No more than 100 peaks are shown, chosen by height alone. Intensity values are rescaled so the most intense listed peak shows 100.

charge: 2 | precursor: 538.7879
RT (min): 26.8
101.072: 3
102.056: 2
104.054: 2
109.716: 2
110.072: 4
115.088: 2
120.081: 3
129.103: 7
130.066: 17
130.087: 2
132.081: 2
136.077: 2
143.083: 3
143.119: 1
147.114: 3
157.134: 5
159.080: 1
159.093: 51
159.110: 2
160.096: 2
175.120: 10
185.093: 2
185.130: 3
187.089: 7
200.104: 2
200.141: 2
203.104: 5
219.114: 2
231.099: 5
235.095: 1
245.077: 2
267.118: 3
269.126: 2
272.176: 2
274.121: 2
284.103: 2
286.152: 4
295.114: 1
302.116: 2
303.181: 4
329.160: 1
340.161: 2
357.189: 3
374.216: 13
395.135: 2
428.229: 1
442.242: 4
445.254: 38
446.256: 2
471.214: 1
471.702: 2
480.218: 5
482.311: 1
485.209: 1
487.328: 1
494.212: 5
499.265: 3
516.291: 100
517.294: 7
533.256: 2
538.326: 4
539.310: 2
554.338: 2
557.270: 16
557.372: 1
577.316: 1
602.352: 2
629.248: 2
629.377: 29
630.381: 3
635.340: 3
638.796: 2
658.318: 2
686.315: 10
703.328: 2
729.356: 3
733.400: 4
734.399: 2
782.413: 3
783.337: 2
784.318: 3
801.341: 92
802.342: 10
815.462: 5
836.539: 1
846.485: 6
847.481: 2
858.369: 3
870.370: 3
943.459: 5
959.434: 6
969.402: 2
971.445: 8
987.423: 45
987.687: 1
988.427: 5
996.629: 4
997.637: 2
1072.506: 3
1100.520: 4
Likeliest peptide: TELMDLNLK
Match confidence: 0.90
Modifications: none | Molecular formula: C46H81N11O16S | Calculated mass: 1075.5583 Da | Precursor error: +2.7 ppm | Bond coverage: 6 of 8 | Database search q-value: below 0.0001 | From protein: PTS system mannose-specific EIIBCA component (DEACI_0753, A0A8S0VVT5) | Protein positions: 7-15
Peak assignments:
147.114 y1
487.328 y4
602.352 y5
733.400 y6
846.485 y7
231.099 b2
703.328 b6
129.103 y1-H2O
130.087 y1-NH3
203.104 a2
102.056 immonium E
104.054 immonium M
734.399 y6 isotope
847.481 y7 isotope
Probable second peptide in the scan: RDGLDEDWLAAAQR/3 at m/z 539.27, with y1 175.120, y2 303.181, b3 329.160, y3 374.216, b4 442.242, y4 445.254, y5 516.291, b5 557.270, y6 629.377, b6 686.315, b7 801.341, y7 815.462, b8 987.423

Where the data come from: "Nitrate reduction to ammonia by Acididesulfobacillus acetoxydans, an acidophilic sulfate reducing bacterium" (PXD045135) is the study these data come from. Organism: Acididesulfobacillus acetoxydans. Experimental condition: strain: DSM 29876; material: cells; medium: anoxic basal medium with glycerol and yeast extract; time: mid-exponential phase; treatment: nitrate as electron acceptor (20 mM nitrate). Peptides were produced with trypsin as the protease. Fragmentation: HCD; instrument: Orbitrap Exploris 480.